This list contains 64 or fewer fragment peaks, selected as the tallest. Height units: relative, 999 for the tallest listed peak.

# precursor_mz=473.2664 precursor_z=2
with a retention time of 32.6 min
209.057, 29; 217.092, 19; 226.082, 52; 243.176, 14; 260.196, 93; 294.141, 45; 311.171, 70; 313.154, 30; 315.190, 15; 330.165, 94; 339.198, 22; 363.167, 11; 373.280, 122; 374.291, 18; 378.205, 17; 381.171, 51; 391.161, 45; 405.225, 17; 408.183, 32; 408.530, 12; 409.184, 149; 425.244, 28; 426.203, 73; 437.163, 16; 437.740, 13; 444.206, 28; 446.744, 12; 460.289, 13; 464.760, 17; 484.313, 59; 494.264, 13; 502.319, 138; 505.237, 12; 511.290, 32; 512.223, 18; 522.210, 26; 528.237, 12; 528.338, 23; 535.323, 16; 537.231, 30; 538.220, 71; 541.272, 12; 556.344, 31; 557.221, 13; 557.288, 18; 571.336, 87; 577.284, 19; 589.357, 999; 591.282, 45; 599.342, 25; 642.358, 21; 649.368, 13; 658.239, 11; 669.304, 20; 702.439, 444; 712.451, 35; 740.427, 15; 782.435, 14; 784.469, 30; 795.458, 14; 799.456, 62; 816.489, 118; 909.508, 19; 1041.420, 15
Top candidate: ENISEILK [very strong]
PTMs: none
Formula: C41H72N10O15
Calculated mass: 944.5179 Da
Error: +0.4 ppm
Matched intensity: 65%
Precursor neutral mass: 944.518 Da
Stretches of unproven order: L7-K8
Marked peaks:
226.082 b2-H2O
260.196 y2
330.165 int ISE
373.280 y3
426.203 b4-H2O
444.206 b4
464.760 precursor-NH3(2+)
484.313 y4-H2O
502.319 y4
571.336 y5-H2O
589.357 y5
669.304 b6-NH3
702.439 y6
799.456 y7-NH3
816.489 y7

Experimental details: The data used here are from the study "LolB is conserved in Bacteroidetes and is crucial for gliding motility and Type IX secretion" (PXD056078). Species sampled: Flavobacterium johnsoniae. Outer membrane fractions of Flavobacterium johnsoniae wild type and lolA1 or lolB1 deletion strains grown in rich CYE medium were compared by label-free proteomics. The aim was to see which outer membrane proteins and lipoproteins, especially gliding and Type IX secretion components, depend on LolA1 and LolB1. Digest: trypsin. Acquired on timsTOF Pro.